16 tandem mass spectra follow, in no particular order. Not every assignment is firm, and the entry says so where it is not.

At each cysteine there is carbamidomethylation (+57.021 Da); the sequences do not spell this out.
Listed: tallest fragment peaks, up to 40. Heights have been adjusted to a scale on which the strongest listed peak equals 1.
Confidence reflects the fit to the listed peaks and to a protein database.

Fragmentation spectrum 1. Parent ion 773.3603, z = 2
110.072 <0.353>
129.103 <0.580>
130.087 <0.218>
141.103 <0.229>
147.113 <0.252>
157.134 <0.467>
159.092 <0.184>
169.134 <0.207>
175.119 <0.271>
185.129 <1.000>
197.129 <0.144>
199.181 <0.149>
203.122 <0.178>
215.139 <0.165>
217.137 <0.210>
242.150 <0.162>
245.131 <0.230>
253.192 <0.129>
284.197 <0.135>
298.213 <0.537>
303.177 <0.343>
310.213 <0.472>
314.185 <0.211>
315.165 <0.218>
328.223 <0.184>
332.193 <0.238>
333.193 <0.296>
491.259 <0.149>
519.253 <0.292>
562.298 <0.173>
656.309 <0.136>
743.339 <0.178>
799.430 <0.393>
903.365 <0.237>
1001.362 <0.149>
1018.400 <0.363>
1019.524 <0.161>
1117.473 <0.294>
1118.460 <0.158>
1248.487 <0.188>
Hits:
1. LAIMVDCSHGNSNK (confidence 0.99)
Cleavages seen: 9 of 13
Labelled peaks:
- immonium H, 110.072
- y1-H2O, 129.103
- y1-NH3, 130.087
- y1, 147.113
- a2, 157.134
- b2, 185.129
- int IM-CO, 217.137
- int IM, 245.131
- b3, 298.213
- y5, 519.253
- y6, 656.309
- y7, 743.339
- y8, 903.365
- y9-NH3, 1001.362
- y9, 1018.400
- y10, 1117.473

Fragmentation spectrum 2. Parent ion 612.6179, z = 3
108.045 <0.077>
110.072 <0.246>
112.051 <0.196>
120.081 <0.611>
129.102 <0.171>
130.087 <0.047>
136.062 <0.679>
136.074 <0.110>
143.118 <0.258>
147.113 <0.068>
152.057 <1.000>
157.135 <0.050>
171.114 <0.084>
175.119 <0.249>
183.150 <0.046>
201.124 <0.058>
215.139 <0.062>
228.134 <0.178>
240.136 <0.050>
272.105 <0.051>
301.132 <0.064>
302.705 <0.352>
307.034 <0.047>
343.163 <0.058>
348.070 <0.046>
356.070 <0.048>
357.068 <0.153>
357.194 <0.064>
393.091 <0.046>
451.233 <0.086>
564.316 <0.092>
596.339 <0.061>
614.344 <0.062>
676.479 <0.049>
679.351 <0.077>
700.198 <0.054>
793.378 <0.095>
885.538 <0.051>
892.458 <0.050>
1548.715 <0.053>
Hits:
1. AMS(+79.97)ILNSFVNDIFER (confidence 0.55)
2. AMSILNS(+79.97)FVNDIFER (confidence 0.40)
Too few site-determining ions to place the modification firmly.
Labelled peaks under the best match:
- immonium F, 120.081
- y1, 175.119
- b3-H3PO4, 272.105
- int NDI, 343.163
- y3, 451.233
- y4, 564.316
- y5, 679.351
- y6, 793.378
- y7, 892.458

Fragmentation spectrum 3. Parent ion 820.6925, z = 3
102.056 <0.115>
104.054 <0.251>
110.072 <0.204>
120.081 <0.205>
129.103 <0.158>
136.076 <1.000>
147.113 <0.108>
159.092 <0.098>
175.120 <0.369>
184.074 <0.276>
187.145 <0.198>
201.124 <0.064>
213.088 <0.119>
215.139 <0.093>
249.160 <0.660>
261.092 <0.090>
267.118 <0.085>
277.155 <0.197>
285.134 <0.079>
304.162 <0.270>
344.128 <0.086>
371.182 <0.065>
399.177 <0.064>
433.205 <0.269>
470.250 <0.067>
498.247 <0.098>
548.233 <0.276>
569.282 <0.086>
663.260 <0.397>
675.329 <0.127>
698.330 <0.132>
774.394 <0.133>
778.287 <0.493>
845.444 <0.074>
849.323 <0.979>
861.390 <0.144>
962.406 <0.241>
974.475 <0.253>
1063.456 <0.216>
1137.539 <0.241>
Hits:
1. YIFGGHVAEYMETLADDDEER (confidence 0.99)
Cleavages seen: 14 of 20
Labelled peaks:
- immonium E, 102.056
- immonium M, 104.054
- immonium H, 110.072
- immonium F, 120.081
- immonium Y, 136.076
- y1, 175.120
- int TL-CO, 187.145
- int TL, 215.139
- a2, 249.160
- int ME, 261.092
- b2, 277.155
- y2, 304.162
- int FGGH, 399.177
- y3, 433.205
- y4, 548.233
- y5, 663.260
- b6, 675.329
- b7, 774.394
- y6, 778.287
- y7, 849.323
- y8, 962.406
- b9, 974.475
- y9, 1063.456
- b10, 1137.539

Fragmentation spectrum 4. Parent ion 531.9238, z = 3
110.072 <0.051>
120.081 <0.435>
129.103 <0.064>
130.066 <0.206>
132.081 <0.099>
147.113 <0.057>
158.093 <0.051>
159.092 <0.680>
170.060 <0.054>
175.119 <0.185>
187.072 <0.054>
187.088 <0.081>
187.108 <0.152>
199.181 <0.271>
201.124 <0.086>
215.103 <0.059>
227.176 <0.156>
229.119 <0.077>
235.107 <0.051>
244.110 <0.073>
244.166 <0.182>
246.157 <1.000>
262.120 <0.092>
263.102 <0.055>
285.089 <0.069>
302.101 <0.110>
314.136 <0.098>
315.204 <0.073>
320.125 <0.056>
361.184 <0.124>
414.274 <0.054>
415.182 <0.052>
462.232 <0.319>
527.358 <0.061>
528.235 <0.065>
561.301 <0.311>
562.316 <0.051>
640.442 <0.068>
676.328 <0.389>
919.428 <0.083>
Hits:
1. ILADDFGWDVTDAR (confidence 0.99)
Cleavages seen: 8 of 13
Labelled peaks:
- immonium F, 120.081
- y1-NH3, 158.093
- immonium W, 159.092
- y1, 175.119
- int AD, 187.072
- int DV-CO, 187.108
- a2, 199.181
- int VT, 201.124
- int DV, 215.103
- b2, 227.176
- int DF-CO, 235.107
- int GW, 244.110
- y2, 246.157
- int DF, 263.102
- int ADD, 302.101
- int DFG, 320.125
- y3, 361.184
- int LADD, 415.182
- y4, 462.232
- y5, 561.301
- y6, 676.328
- y8, 919.428

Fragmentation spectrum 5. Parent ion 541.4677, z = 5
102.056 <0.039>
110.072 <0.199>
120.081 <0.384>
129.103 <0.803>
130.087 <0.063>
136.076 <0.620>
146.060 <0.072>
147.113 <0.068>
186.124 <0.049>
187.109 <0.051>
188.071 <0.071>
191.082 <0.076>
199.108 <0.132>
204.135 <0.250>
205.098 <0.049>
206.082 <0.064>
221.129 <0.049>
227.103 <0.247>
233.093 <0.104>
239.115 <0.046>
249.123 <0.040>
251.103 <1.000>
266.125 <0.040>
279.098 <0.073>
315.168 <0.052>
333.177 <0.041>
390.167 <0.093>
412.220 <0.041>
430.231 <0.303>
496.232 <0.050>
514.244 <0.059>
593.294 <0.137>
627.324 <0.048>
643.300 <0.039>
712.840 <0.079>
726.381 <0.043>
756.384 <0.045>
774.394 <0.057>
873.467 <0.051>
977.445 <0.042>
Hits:
1. DYFGAHTFLVKPEYANEKYPEGK (confidence 0.90)
Cleavages seen: 7 of 22
Labelled peaks:
- immonium E, 102.056
- immonium H, 110.072
- immonium F, 120.081
- y1-H2O, 129.103
- y1-NH3, 130.087
- immonium Y, 136.076
- y1, 147.113
- y2-H2O, 186.124
- y2-NH3, 187.109
- int PE-CO, 199.108
- y2, 204.135
- int FG, 205.098
- int TF-CO, 221.129
- int PE, 227.103
- int HT, 239.115
- int TF, 249.123
- a2, 251.103
- int GAH, 266.125
- b2, 279.098
- y3-H2O, 315.168
- y3, 333.177
- int PEY, 390.167
- y4-H2O, 412.220
- y4, 430.231
- y5, 593.294
- y12 2+, 712.840

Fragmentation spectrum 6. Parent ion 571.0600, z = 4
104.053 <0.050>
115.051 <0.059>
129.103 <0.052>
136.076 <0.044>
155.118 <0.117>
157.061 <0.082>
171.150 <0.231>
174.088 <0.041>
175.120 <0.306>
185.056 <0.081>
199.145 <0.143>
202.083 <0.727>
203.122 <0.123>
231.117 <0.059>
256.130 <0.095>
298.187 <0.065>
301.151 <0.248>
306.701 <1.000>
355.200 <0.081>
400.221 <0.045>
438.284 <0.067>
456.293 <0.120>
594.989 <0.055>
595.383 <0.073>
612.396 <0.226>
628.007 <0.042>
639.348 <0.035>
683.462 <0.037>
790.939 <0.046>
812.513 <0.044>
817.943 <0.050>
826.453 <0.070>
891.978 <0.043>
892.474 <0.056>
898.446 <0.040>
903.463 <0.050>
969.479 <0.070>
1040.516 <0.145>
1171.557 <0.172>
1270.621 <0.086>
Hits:
1. SNVVVMAATNRPNSIDPALRR (confidence 0.90)
Cleavages seen: 8 of 20
Labelled peaks:
- immonium M, 104.053
- int VV-CO, 171.150
- a2, 174.088
- y1, 175.120
- b2-NH3, 185.056
- int VV, 199.145
- b2, 202.083
- int VM-CO, 203.122
- int VM, 231.117
- y5-NH3 2+, 298.187
- b3, 301.151
- y5 2+, 306.701
- b4, 400.221
- int PALR, 438.284
- y16 3+, 594.989
- y5, 612.396
- y17 3+, 628.007
- y14 2+, 790.939
- y15-NH3 2+, 817.943
- y15 2+, 826.453
- y16 2+, 891.978
- y16 2+ 13C, 892.474
- b10-H2O, 969.479

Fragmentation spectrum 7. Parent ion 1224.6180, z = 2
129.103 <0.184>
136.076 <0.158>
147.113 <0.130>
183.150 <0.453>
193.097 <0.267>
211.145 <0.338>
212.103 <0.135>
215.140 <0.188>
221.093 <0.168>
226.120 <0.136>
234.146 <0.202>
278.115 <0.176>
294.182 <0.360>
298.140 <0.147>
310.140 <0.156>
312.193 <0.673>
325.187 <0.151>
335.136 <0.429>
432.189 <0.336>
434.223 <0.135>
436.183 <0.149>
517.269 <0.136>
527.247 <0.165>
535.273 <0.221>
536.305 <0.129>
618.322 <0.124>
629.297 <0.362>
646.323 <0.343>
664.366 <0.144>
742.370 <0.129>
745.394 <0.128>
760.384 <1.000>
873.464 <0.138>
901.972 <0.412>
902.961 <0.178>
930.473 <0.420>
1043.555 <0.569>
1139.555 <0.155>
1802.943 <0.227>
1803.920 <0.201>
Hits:
1. GYNPLTPPDLLQHEIPQTAESK (confidence 0.99)
Cleavages seen: 10 of 21
Labelled peaks:
- y1-H2O, 129.103
- immonium Y, 136.076
- y1, 147.113
- int PL-CO, 183.150
- a2, 193.097
- int PL, 211.145
- int NP, 212.103
- int LT, 215.140
- b2, 221.093
- int PQ, 226.120
- y2, 234.146
- int YN, 278.115
- int PLT-H2O, 294.182
- int PPD, 310.140
- int PLT, 312.193
- int NPL, 325.187
- b3, 335.136
- b4, 432.189
- y4, 434.223
- y5-H2O, 517.269
- int PQTAE, 527.247
- y5, 535.273
- a6, 618.322
- b6-NH3, 629.297
- b6, 646.323
- int PPDLLQ, 664.366
- y7-H2O, 742.370
- y7, 760.384
- y8, 873.464
- y16 2+, 901.972
- y16, 1802.943

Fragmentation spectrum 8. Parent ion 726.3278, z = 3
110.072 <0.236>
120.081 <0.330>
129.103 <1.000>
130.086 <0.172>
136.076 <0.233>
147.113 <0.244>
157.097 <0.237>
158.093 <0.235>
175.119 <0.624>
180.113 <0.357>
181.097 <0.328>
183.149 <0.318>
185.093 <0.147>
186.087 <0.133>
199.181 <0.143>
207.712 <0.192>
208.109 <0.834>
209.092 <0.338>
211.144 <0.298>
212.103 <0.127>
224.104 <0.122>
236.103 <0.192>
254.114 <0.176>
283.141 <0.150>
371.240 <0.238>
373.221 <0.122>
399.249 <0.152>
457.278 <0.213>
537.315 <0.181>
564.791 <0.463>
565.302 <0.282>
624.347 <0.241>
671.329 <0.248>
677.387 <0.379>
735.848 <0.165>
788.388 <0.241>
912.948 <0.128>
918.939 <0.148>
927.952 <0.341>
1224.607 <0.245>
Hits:
1. KLEDLCPS(+79.97)THNMDVPNVK (confidence 0.35)
2. KLEDLCPST(+79.97)HNMDVPNVK (confidence 0.25)
Too few site-determining ions to place the modification firmly.
Labelled peaks under the best match:
- immonium H, 110.072
- y1-H2O, 129.103
- y1-NH3, 130.086
- y1, 147.113
- y4, 457.278

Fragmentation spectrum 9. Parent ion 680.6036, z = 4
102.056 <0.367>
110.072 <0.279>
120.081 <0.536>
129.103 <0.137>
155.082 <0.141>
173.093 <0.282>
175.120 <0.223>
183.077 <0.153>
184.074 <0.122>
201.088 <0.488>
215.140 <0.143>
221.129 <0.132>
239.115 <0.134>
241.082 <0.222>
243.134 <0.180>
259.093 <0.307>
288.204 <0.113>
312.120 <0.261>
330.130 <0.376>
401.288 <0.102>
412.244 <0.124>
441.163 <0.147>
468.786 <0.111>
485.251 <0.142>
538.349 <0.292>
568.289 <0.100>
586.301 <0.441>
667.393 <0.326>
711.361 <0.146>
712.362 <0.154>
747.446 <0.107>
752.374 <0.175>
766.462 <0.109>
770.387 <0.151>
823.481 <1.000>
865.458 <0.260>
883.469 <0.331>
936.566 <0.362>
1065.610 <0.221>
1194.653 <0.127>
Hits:
1. TFVHTPSIIEAEEAEEIGVEHLLR (confidence 0.99)
Cleavages seen: 14 of 23
Labelled peaks:
- immonium E, 102.056
- immonium H, 110.072
- immonium F, 120.081
- int EA-CO, 173.093
- y1, 175.120
- int EA-H2O, 183.077
- int EA, 201.088
- int IE-CO, 215.140
- a2, 221.129
- int HT, 239.115
- int EE-H2O, 241.082
- int IE, 243.134
- int EE, 259.093
- y2, 288.204
- int EAE-H2O, 312.120
- int EAE, 330.130
- y3, 401.288
- y7 2+, 412.244
- y8 2+, 468.786
- b4, 485.251
- y4, 538.349
- b5-H2O, 568.289
- b5, 586.301
- y5, 667.393
- b7-H2O, 752.374
- y6, 766.462
- b7, 770.387
- y7, 823.481
- b8-H2O, 865.458
- b8, 883.469
- y8, 936.566
- y9, 1065.610
- y10, 1194.653

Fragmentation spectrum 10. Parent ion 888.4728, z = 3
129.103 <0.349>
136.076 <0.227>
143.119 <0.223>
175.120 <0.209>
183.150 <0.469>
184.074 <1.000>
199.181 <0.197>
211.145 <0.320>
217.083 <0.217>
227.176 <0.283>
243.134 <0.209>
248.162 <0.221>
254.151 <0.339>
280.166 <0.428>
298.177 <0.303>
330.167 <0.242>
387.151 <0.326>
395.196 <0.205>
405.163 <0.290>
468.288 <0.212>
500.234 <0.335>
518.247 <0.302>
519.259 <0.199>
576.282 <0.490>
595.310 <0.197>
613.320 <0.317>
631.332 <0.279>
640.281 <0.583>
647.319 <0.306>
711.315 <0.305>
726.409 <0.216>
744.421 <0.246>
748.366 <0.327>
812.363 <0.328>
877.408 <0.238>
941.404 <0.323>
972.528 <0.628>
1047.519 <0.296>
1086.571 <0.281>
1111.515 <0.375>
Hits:
1. STSEILLLDVAPLSLGIETAGGMM(+15.99)TK (confidence 0.85)
2. STSEILLLDVAPLSLGIETAGGM(+15.99)MTK (confidence 0.05)
Too few site-determining ions to place the modification firmly.
Cleavages seen: 12 of 25
Labelled peaks under the best match:
- y1-H2O, 129.103
- int PL-CO, 183.150
- int IL-CO, 199.181
- int PL, 211.145
- int SE, 217.083
- int IL, 227.176
- int EI, 243.134
- y2, 248.162
- int PLS-H2O, 280.166
- int PLS, 298.177
- int SEI, 330.167
- b4-H2O, 387.151
- y3, 395.196
- b4, 405.163
- b5-H2O, 500.234
- b5, 518.247
- y5-CH4SO, 519.259
- y6-CH4SO, 576.282
- b6-H2O, 613.320
- b6, 631.332
- y6, 640.281
- y13-H2O 2+, 647.319
- y7, 711.315
- b7-H2O, 726.409
- b7, 744.421
- y8-CH4SO, 748.366
- y8, 812.363
- y9-CH4SO, 877.408
- y9, 941.404
- b9, 972.528
- y11-CH4SO, 1047.519
- y11, 1111.515

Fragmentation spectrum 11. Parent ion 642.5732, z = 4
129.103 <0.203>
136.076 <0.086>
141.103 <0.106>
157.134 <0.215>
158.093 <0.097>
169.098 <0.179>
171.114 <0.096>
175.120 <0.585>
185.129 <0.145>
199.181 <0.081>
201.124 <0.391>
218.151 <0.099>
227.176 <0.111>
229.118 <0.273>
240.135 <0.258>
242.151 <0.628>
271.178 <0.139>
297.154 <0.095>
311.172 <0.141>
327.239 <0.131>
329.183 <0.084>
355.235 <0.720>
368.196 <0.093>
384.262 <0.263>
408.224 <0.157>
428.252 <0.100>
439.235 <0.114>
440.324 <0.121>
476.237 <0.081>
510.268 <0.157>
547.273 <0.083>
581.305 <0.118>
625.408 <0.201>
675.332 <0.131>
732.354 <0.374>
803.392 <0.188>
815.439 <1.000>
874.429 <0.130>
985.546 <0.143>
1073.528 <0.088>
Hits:
1. DLLSNVGSGGAAAAPAAAGAAAAGGAAEEAK (confidence 0.90)
Cleavages seen: 9 of 30
Labelled peaks:
- y1-H2O, 129.103
- a2, 201.124
- y2, 218.151
- b2, 229.118
- int AAP, 240.135
- int AAAP, 311.172
- y3-H2O, 329.183
- int PAAAG, 368.196
- int LLSN, 428.252
- y4, 476.237
- y5, 547.273
- y7, 675.332
- y8, 732.354
- y9, 803.392
- y10, 874.429
- y13, 1073.528

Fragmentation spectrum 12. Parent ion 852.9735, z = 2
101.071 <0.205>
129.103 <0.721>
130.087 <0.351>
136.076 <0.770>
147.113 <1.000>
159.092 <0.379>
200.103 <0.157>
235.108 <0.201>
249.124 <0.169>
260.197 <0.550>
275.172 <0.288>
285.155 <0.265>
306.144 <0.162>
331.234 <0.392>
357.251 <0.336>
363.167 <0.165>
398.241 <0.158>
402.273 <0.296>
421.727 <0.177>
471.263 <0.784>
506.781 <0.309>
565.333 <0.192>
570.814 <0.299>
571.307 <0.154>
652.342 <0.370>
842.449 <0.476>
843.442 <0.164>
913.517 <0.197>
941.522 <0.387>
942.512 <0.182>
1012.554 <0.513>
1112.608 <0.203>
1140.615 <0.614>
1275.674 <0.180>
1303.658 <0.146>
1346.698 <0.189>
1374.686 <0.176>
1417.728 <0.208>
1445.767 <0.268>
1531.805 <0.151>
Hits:
1. RVALSGSGNVAQYAALK (confidence 0.99)
Cleavages seen: 8 of 16
Labelled peaks:
- immonium Q, 101.071
- y1-H2O, 129.103
- y1-NH3, 130.087
- immonium Y, 136.076
- y1, 147.113
- int AQ, 200.103
- int YA, 235.108
- y2, 260.197
- int NVA, 285.155
- int YAA, 306.144
- y3, 331.234
- int AQY, 363.167
- y4, 402.273
- b9 2+, 421.727
- b10 2+, 471.263
- b11 2+, 506.781
- y5, 565.333
- b12 2+, 570.814
- b13 2+, 652.342
- b9, 842.449
- a10, 913.517
- b10, 941.522
- b11, 1012.554
- b12, 1140.615
- y16-NH3, 1531.805

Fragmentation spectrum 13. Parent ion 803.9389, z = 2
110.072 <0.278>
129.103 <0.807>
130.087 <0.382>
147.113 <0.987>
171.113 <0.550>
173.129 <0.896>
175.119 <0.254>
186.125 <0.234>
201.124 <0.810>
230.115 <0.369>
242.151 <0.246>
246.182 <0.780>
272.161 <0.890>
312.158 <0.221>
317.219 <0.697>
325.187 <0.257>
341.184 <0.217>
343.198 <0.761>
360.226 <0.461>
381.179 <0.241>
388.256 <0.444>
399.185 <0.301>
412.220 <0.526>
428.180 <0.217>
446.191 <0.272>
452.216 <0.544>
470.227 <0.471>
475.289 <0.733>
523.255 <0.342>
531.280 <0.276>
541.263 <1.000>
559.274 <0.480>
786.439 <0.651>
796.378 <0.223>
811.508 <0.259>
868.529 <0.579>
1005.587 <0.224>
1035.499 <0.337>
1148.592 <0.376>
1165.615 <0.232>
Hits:
1. TVAAVCHGPAALVNVK (confidence 0.99)
Cleavages seen: 12 of 15
Labelled peaks:
- immonium H, 110.072
- y1-H2O, 129.103
- y1-NH3, 130.087
- y1, 147.113
- int VA, 171.113
- a2, 173.129
- b2, 201.124
- int VAA, 242.151
- y2, 246.182
- b3, 272.161
- b4-H2O, 325.187
- b4, 343.198
- y3, 360.226
- b8, 796.378
- y8, 811.508
- y9, 868.529
- y10, 1005.587
- b11, 1035.499
- b12, 1148.592
- y11, 1165.615

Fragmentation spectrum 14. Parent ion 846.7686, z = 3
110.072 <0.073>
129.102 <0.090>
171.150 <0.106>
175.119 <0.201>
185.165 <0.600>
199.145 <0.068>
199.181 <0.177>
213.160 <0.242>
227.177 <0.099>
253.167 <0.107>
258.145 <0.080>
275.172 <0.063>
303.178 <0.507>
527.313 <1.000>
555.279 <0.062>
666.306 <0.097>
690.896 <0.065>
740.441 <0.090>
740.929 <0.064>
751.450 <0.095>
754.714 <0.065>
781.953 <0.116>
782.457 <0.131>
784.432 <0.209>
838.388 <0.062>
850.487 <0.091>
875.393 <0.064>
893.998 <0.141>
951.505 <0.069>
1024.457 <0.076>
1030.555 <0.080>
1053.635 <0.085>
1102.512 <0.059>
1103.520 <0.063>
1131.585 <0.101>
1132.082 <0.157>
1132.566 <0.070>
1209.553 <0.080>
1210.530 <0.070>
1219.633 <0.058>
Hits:
1. LVSDGTDSHM(+15.99)VLVDLRPIGVDGAR (confidence 0.90)
Cleavages seen: 7 of 23
Labelled peaks:
- immonium H, 110.072
- y1, 175.119
- a2, 185.165
- b2, 213.160
- y3, 303.178
- y10 2+, 527.313
- b6-H2O, 555.279
- y13 2+, 690.896
- y14 2+, 740.441
- y8, 784.432

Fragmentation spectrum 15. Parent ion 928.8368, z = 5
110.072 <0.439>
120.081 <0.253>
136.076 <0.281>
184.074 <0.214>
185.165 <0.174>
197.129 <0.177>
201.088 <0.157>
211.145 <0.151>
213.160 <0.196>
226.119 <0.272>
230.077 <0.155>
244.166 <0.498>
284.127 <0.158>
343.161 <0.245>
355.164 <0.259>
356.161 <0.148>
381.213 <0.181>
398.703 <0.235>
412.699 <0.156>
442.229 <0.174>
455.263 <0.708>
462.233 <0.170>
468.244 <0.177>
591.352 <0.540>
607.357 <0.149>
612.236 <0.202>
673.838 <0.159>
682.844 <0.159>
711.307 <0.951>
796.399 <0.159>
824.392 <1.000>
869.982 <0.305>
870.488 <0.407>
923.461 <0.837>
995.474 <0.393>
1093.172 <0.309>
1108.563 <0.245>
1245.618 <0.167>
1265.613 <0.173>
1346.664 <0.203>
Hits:
1. STDHGNVLVLDNVIQCTERDEFSYQEMITHLAMNSHPNPK (confidence 0.90)
Cleavages seen: 12 of 39
Labelled peaks:
- immonium H, 110.072
- immonium F, 120.081
- immonium Y, 136.076
- int VL-CO, 185.165
- int VL, 213.160
- int DN, 230.077
- y2, 244.166
- int LDN, 343.161
- b7 2+, 356.161
- b8 2+, 412.699
- int VLDN, 442.229
- y4, 455.263
- b9 2+, 462.233
- b6, 612.236
- y12 2+, 673.838
- b13 2+, 682.844
- b7, 711.307
- a8, 796.399
- b8, 824.392
- b9, 923.461
- y9, 995.474
- y10, 1108.563
- y11, 1245.618
- b12, 1265.613
- y12, 1346.664

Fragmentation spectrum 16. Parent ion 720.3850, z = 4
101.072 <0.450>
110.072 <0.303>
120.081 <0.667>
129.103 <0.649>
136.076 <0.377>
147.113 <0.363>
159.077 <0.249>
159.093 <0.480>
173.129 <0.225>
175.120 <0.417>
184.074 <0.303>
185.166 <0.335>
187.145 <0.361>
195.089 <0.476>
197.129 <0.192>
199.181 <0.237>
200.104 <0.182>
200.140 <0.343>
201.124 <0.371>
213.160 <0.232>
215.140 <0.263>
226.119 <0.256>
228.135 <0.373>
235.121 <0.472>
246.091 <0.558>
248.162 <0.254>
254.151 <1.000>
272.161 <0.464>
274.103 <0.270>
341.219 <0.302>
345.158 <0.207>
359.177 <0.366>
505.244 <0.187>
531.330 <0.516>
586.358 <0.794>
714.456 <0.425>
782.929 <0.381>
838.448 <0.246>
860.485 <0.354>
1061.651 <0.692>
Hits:
1. GTIVMNLLSDAAQSETWPHIKPQITK (confidence 0.90)
Cleavages seen: 8 of 25
Labelled peaks:
- immonium Q, 101.072
- immonium H, 110.072
- y1-H2O, 129.103
- y1, 147.113
- b2, 159.077
- immonium W, 159.093
- y2, 248.162
- b3-H2O, 254.151
- b3, 272.161
- int SDA, 274.103
- int NLL, 341.219
- int VMN, 345.158
- int MNL, 359.177
- y9 2+, 531.330
- y5, 586.358
- y6, 714.456
- y13 2+, 782.929
- y14-NH3 2+, 838.448
- y9, 1061.651

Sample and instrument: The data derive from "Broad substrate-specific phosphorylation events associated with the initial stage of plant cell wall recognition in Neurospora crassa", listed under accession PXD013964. Species of origin: Neurospora crassa. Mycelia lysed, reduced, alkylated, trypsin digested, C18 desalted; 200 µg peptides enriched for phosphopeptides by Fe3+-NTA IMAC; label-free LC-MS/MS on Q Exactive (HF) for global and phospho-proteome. The digestion used trypsin.